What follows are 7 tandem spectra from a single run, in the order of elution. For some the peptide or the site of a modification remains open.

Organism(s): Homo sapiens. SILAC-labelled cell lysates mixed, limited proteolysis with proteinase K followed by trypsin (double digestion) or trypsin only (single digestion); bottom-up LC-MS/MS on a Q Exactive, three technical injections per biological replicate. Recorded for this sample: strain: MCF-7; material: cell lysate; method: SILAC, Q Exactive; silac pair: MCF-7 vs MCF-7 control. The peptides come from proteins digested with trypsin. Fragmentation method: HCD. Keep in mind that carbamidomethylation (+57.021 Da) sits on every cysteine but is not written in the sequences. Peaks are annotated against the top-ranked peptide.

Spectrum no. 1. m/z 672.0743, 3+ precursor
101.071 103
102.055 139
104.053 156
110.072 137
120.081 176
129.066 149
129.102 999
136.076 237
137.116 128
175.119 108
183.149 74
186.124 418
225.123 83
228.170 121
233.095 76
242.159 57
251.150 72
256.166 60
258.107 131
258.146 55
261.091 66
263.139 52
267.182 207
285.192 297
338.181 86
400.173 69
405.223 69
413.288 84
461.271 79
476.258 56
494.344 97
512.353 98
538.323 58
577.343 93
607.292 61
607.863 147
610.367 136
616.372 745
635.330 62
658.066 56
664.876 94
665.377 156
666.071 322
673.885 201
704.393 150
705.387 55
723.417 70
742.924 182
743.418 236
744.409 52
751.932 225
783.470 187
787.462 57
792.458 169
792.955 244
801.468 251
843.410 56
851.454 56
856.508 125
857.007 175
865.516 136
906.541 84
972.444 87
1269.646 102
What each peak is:
* 120.081 = imm(F)
* 175.119 = y1
* 186.124 = b2
* 228.170 = internal-KV
* 256.166 = internal-VGV
* 267.182 = b3-H2O
* 285.192 = b3
* 413.288 = b4
* 494.344 = b5-H2O
* 512.353 = b5
* 577.343 = y16^3+
* 607.863 = y11-NH3^2+
* 610.367 = y17^3+
* 616.372 = y11^2+
* 664.876 = y12-H2O^2+
* 665.377 = y12-NH3^2+
* 666.071 = precursor-H2O^3+
* 673.885 = y12^2+
* 723.417 = y13^2+
* 742.924 = y14-H2O^2+
* 743.418 = y14-NH3^2+
* 751.932 = y14^2+
* 783.470 = b8
* 792.458 = y15-H2O^2+
* 792.955 = y15-NH3^2+
* 801.468 = y15^2+
* 856.508 = y16-H2O^2+
* 857.007 = y16-NH3^2+
* 865.516 = y16^2+
* 906.541 = y17-NH3^2+
Likeliest peptide: GKVKVGVN(deam)GFGRIGRLVTR (0.90)

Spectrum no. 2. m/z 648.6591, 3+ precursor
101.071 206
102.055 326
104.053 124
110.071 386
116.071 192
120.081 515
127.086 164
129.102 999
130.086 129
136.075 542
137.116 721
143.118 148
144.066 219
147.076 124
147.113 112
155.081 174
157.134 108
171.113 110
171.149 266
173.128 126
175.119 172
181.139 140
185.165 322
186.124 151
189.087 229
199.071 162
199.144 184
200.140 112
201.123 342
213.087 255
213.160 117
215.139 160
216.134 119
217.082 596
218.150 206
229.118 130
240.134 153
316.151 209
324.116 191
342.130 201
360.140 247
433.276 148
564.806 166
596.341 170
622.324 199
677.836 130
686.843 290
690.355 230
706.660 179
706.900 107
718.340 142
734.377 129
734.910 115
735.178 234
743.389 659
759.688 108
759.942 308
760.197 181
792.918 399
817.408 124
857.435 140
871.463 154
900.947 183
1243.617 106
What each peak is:
* 101.071 = imm(Q)
* 102.055 = imm(E)
* 116.071 = a1
* 120.081 = imm(F)
* 129.102 = y1-H2O
* 130.086 = y1-NH3
* 136.075 = imm(Y)
* 144.066 = b1
* 147.113 = y1
* 200.140 = y2-H2O
* 201.123 = y2-NH3
* 213.087 = b2-H2O
* 218.150 = y2
* 316.151 = internal-SEV
* 342.130 = b3-H2O
* 360.140 = b3
* 433.276 = y4
* 564.806 = y9^2+
* 596.341 = y5
* 622.324 = y10^2+
* 677.836 = y11-H2O^2+
* 686.843 = y11^2+
* 734.377 = y12-H2O^2+
* 743.389 = y12^2+
* 792.918 = y13^2+
* 857.435 = y14^2+
* 871.463 = y7
* 900.947 = y15^2+
* 1243.617 = y10
Likeliest peptide: (ac)-TSEVIEDEKQFYSKAK (0.99)

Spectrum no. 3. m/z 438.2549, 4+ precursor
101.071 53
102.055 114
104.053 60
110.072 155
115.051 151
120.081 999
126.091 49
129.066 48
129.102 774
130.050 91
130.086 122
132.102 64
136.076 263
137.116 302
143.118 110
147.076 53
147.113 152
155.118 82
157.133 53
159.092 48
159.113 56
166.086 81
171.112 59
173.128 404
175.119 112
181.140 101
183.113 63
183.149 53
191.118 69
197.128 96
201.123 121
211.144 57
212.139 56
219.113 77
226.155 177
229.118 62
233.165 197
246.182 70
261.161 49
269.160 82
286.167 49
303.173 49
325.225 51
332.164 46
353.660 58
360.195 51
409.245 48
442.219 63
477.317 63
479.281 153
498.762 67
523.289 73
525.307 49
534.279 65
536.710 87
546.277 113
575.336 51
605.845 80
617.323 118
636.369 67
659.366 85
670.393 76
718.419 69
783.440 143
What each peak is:
* 102.055 = imm(E)
* 115.051 = b2
* 120.081 = imm(F)
* 129.102 = y1-H2O
* 130.086 = y1-NH3
* 136.076 = imm(Y)
* 147.113 = y1
* 246.182 = y2
* 325.225 = internal-PKV
* 409.245 = y3
* 479.281 = y12^3+
* 523.289 = y4
* 525.307 = internal-PKVEA
* 605.845 = y10^2+
* 636.369 = y5
* 718.419 = y12^2+
* 783.440 = y6
Likeliest peptide: GGSLPKVEAKFINYVK (0.99)

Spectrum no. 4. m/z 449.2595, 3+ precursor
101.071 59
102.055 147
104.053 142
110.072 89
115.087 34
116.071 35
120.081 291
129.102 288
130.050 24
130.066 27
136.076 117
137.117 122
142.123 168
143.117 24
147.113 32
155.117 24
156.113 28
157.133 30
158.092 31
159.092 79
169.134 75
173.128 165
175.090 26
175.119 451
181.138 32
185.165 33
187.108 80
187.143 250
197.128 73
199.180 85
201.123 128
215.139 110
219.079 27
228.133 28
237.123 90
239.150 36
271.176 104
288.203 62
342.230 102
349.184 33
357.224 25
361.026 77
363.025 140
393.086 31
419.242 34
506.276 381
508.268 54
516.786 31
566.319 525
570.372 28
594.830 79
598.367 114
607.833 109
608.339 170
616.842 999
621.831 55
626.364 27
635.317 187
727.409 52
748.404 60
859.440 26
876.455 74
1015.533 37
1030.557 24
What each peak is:
* 101.071 = imm(Q)
* 102.055 = imm(E)
* 104.053 = imm(M)
* 158.092 = y1-NH3
* 173.128 = internal-TV-CO
* 175.119 = y1
* 187.143 = a2
* 197.128 = b2-H2O
* 201.123 = internal-TV
* 215.139 = b2
* 219.079 = internal-SM
* 271.176 = y2-NH3
* 288.203 = y2
* 357.224 = internal-TVR
* 419.242 = y3
* 506.276 = y4
* 508.268 = y8-NH3^2+
* 516.786 = y8^2+
* 566.319 = y9^2+
* 570.372 = a5
* 598.367 = b5
* 607.833 = y10-H2O^2+
* 616.842 = y10^2+
* 635.317 = y5
* 748.404 = y6
* 859.440 = y7-NH3
* 876.455 = y7
* 1015.533 = y8-NH3
Likeliest peptide: ITVRQLESMIR (0.99)

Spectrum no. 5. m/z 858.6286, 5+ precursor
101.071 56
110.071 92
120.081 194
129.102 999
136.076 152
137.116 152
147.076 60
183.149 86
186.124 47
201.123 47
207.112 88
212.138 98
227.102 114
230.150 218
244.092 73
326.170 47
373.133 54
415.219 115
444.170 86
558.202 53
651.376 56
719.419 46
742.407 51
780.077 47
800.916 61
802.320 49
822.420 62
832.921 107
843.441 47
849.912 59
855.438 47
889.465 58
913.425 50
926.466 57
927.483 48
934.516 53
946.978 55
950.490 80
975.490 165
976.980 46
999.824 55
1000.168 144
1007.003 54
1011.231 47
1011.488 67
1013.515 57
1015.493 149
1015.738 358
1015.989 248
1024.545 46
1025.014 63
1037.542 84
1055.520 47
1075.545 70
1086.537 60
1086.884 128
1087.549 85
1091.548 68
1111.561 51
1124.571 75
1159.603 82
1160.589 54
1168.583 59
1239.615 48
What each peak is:
* 101.071 = imm(Q)
* 110.071 = imm(H)
* 120.081 = imm(F)
* 129.102 = y1-H2O
* 136.076 = imm(Y)
* 201.123 = y2-NH3
* 212.138 = b2-H2O
* 230.150 = b2
* 558.202 = internal-PSDEE
* 651.376 = y6
* 832.921 = y15^2+
* 889.465 = y16^2+
* 913.425 = b24^3+
* 926.466 = y25^3+
* 946.978 = y17^2+
* 975.490 = y18^2+
* 999.824 = y27^3+
* 1025.014 = y19^2+
* 1037.542 = y28^3+
* 1075.545 = y20^2+
* 1086.537 = y29^3+
Likeliest peptide: TKPSDEEMLFIYGHYKQATVGDINTERPGMLDFTGKAK selected as M+1 (0.85)

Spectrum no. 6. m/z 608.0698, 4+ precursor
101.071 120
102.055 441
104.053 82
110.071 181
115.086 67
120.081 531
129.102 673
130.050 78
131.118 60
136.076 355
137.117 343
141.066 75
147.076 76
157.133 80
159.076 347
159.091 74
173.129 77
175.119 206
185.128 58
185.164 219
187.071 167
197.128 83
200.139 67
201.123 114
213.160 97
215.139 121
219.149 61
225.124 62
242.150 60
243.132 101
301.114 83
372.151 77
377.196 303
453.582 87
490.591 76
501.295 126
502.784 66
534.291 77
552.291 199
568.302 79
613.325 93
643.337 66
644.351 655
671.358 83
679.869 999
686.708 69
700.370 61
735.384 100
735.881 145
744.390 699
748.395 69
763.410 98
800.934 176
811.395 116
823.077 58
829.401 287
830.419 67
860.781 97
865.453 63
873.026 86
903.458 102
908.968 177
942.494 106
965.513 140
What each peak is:
* 101.071 = imm(Q)
* 102.055 = imm(E)
* 104.053 = imm(M)
* 157.133 = internal-AL-CO
* 159.076 = a2
* 173.129 = internal-LS-CO
* 175.119 = y1
* 185.128 = internal-AL
* 187.071 = b2
* 200.139 = internal-AK
* 201.123 = internal-LS
* 215.139 = internal-EL-CO
* 225.124 = internal-EL-H2O
* 242.150 = internal-LQ
* 243.132 = internal-EL
* 301.114 = b3
* 372.151 = b4
* 377.196 = y3
* 453.582 = y12^3+
* 534.291 = y14^3+
* 552.291 = y9^2+
* 613.325 = b6
* 644.351 = y11^2+
* 671.358 = y12-NH3^2+
* 679.869 = y12^2+
* 686.708 = y18^3+
* 735.384 = y13-H2O^2+
* 735.881 = y13-NH3^2+
* 744.390 = y13^2+
* 748.395 = y20^3+
* 800.934 = y14^2+
* 811.395 = b8-H2O
* 829.401 = b8
* 865.453 = y15^2+
* 908.968 = y16^2+
* 942.494 = b9
* 965.513 = y17^2+
Likeliest peptide: DANAKLSELEAALQRAKQDMAR (0.99)

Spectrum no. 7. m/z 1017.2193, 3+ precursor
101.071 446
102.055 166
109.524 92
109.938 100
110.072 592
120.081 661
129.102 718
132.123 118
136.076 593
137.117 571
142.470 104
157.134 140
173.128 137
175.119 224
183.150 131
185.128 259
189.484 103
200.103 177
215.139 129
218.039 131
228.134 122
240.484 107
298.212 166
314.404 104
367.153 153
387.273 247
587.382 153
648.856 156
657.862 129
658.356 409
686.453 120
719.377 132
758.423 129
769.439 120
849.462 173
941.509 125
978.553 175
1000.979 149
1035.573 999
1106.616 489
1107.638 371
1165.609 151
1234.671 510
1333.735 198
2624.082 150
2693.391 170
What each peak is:
* 101.071 = imm(Q)
* 102.055 = imm(E)
* 120.081 = imm(F)
* 136.076 = imm(Y)
* 157.134 = a2
* 175.119 = y1
* 185.128 = b2
* 200.103 = internal-QA
* 215.139 = internal-LT
* 228.134 = internal-VQ
* 298.212 = b3
* 387.273 = y3
* 587.382 = y5
* 686.453 = y6
* 758.423 = y14-H2O^2+
* 978.553 = y8
* 1035.573 = y9
* 1106.616 = y10
* 1234.671 = y11
* 1333.735 = y12
Likeliest peptide: IAIFGATGQTGLTTLAQ(deam)AVQAGYEVTVLVR (0.35) or IAIFGATGQ(deam)TGLTTLAQAVQAGYEVTVLVR (0.30) or IAIFGATGQTGLTTLAQAVQAGYEVTVLVR selected as M+1 (0.25)